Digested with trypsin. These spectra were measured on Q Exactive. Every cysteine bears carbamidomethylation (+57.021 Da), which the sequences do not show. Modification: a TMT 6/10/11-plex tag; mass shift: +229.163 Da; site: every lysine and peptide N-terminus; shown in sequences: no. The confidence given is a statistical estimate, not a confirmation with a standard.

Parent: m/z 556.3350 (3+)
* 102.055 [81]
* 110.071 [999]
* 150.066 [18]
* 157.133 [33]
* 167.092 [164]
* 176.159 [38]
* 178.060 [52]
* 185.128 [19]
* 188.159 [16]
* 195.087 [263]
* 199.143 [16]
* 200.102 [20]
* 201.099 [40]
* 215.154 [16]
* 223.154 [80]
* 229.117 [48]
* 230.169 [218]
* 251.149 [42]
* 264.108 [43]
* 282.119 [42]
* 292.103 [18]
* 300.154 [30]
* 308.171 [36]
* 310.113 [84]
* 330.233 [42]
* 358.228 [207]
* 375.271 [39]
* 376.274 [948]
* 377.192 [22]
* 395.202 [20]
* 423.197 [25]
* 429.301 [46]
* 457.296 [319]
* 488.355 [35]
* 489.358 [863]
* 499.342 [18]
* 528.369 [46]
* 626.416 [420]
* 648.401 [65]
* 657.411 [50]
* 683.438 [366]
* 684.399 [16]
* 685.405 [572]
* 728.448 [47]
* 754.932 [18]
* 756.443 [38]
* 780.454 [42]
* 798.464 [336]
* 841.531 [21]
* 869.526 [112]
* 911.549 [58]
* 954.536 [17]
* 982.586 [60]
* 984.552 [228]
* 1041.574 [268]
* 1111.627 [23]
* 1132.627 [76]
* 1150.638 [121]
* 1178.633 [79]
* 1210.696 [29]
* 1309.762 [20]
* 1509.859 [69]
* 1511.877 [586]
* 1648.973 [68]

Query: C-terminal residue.
Lysine, symbol K.

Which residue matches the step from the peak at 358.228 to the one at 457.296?
Observed 99.068, residue mass 99.068, matched to valine (V).

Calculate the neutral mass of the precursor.
First m/z − 1.00728, then × 3: 1665.983 Da.

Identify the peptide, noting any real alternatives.
QVVEAIDGHIK
Estimated probability: 99%
Lower-ranked matches: none

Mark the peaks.
102.055: immonium E | 110.071: immonium H | 157.133: internal-AI-CO | 167.092: internal-GH-CO | 185.128: internal-AI | 195.087: internal-GH | 199.143: internal-VV | 223.154: internal-HI-CO | 229.117: internal-VE | 230.169: whole tag | 251.149: internal-HI | 300.154: internal-VEA | 308.171: internal-GHI | 310.113: internal-DGH | 330.233: a1 | 358.228: b1 | 376.274: y1 | 423.197: internal-IDGH | 429.301: a2 | 457.296: b2 | 489.358: y2 | 528.369: a3 | 626.416: y3 | 657.411: a4 | 683.438: y4 | 685.405: b4 | 728.448: a5 | 756.443: b5 | 780.454: y5-H2O | 798.464: y5 | 841.531: a6 | 869.526: b6 | 911.549: y6 | 982.586: y7 | 984.552: b7 | 1041.574: b8 | 1111.627: y8 | 1150.638: a9 | 1178.633: b9 | 1210.696: y9 | 1309.762: y10